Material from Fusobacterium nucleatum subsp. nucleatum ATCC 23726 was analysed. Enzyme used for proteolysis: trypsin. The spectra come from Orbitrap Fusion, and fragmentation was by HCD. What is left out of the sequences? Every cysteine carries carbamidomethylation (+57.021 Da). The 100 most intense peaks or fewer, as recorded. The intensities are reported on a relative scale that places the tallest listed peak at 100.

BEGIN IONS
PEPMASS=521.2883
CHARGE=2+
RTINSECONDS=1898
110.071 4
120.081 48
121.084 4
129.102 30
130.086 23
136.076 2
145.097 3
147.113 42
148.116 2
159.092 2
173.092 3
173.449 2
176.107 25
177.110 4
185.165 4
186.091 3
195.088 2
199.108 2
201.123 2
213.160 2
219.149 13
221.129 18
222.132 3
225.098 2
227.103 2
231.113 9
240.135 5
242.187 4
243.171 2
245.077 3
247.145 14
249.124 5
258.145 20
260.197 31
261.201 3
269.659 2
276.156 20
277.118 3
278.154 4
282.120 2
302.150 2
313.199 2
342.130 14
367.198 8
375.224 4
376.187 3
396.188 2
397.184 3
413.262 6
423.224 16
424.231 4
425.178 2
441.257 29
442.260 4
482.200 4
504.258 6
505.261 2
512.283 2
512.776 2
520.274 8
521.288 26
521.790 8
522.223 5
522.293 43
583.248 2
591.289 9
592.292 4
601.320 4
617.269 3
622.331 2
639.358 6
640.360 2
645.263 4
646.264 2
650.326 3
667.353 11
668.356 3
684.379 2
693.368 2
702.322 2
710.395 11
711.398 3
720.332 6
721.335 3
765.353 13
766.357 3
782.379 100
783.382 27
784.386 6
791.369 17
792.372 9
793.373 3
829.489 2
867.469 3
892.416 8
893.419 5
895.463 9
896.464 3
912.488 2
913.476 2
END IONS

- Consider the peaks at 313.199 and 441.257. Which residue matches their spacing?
  Gap of 128.058 observed, consistent with residue mass 128.059 for glutamine (Q).

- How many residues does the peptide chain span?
  Its length is 9 residues.

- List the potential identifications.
  RVGQPEDLK
Confidence: 99%

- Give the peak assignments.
  147.11 = y1 +K, 260.20 = y2 +L, 375.22 = y3 +D, 601.32 = y5 +PE, 313.20 = b3 +RVG, 441.26 = b4 +Q, 269.66 = b5^2 +P, 667.35 = b6 +E, 782.38 = b7 +D, 895.46 = b8 +L, 129.10 = y1-18, 130.09 = y1-17, 242.19 = y2-18, 243.17 = y2-17, 650.33 = b6-17, 765.35 = b7-17, 413.26 = a4, 639.36 = a6, 867.47 = a8, 512.28 = precursor-18^2, 512.78 = precursor-17^2, 521.29 = precursor^2, 199.11 = int(PE-28), 227.10 = int(PE), 245.08 = int(ED), 342.13 = int(PED), 148.12 = y1 13C, 261.20 = y2 13C, 442.26 = b4 13C, 521.79 = precursor^2 13C, 640.36 = a6 13C, 668.36 = b6 13C, 766.36 = b7-17 13C, 783.38 = b7 13C, 784.39 = b7 13C2, 896.46 = b8 13C
Probably co-isolated: FTAESHGYK, charge 2, m/z 520.25; its peaks: 249.12 = b2, 367.20 = y3, 504.26 = y4, 591.29 = y5, 720.33 = y6, 791.37 = y7, 892.42 = y8